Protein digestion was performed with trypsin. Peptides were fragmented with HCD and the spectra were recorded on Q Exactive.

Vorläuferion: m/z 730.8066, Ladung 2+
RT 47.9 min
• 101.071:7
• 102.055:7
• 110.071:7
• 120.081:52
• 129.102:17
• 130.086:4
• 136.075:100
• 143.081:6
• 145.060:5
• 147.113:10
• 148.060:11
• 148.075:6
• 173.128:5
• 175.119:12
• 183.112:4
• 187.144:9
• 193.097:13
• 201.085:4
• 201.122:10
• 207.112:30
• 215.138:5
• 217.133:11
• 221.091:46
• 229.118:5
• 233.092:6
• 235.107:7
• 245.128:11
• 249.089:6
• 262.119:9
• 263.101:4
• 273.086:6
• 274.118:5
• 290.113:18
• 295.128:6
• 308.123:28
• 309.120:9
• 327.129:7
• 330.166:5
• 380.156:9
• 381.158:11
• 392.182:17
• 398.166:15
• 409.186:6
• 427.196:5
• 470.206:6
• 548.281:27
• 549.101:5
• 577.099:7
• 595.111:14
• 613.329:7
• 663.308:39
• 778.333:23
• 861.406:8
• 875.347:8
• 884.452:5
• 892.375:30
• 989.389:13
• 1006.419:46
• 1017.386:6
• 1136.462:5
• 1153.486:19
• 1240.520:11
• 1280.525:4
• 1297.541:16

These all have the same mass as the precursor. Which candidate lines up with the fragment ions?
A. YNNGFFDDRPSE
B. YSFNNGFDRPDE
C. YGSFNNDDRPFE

C, namely YGSFNNDDRPFE. The number of matched b and y ions is 2 for A, 4 for B and 13 for C.

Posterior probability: 0.99
Ion assignments: 148.06 = y1; 295.13 = y2; 392.18 = y3; 548.28 = y4; 663.31 = y5; 778.33 = y6; 892.38 = y7; 1006.42 = y8; 1153.49 = y9; 1240.52 = y10; 1297.54 = y11; 221.09 = b2; 308.12 = b3; 381.16 = y6-NH3 2+; 875.35 = y7-NH3; 989.39 = y8-NH3; 1136.46 = y9-NH3; 1280.53 = y11-NH3; 290.11 = b3-H2O; 193.10 = a2; 145.06 = internal-GS; 207.11 = internal-SF-CO; 217.13 = internal-PF-CO; 235.11 = internal-SF; 245.13 = internal-PF; 262.12 = internal-FN; 102.06 = Imm-E; 120.08 = Imm-F; 136.08 = Imm-Y